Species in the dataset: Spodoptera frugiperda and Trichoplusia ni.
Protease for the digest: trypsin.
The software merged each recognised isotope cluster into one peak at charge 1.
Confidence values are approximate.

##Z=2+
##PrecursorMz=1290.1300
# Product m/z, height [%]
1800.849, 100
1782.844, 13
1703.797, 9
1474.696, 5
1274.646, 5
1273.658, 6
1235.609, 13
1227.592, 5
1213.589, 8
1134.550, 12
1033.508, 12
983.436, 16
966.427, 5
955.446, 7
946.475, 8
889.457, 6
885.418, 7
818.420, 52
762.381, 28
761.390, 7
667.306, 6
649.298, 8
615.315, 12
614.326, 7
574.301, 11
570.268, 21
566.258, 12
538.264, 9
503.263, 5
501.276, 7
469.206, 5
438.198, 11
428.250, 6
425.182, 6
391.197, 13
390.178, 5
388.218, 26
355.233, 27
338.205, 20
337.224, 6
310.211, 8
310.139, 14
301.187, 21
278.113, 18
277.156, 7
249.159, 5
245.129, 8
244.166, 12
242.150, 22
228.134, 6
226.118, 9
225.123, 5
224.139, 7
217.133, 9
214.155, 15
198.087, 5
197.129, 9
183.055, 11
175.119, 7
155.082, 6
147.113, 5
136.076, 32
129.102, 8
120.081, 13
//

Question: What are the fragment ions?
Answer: 147.11: y1 +K, 244.17: y2 +P, 301.19: y3 +G, 388.22: y4 +S, 574.30: y5 +W, 818.42: y7 +PF, 889.46: y8 +A, 946.48: y9 +G, 1033.51: y10 +S, 1134.55: y11 +T, 1235.61: y12 +T, 1703.80: y16, 1800.85: y17 +P, 242.15: b2 +QL, 355.23: b3 +L, 129.10: y1-H2O, 1474.70: y14-NH3, 1782.84: y17-H2O, 224.14: b2-H2O, 225.12: b2-NH3, 337.22: b3-H2O, 338.21: b3-NH3, 501.28: b4-NH3, 614.33: b5-H2O, 615.32: b5-NH3, 761.39: b6-H2O, 762.38: b6-NH3, 214.16: a2, 155.08: int. GP, 217.13: int. FP-CO, 226.12: int. GAP, 245.13: int. FP, 249.16: int. LY-CO, 277.16: int. LY, 278.11: int. YN, 310.14: int. PPD, 391.20: int. LYN, 425.18: int. YNF, 438.20: int. PPDQ, 469.21: int. PDQQ, 538.26: int. LYNF, 566.26: int. PPDQQ, 667.31: int. PPDQQT, 120.08: Imm-F, 136.08: Imm-Y

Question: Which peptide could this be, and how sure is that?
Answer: {"QLLYNFPPDQQTTSGAPFWSGPK": "near certain, 99%"}

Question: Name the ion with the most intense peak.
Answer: That peak, m/z 1800.849, is y17: the last 17 residues (PPDQQTTSGAPFWSGPK), charge 1+.

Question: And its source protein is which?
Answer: E1 ubiquitin-activating enzyme (LOC118269427, A0A2H1X2R9, Spodoptera frugiperda), residues 712 to 734.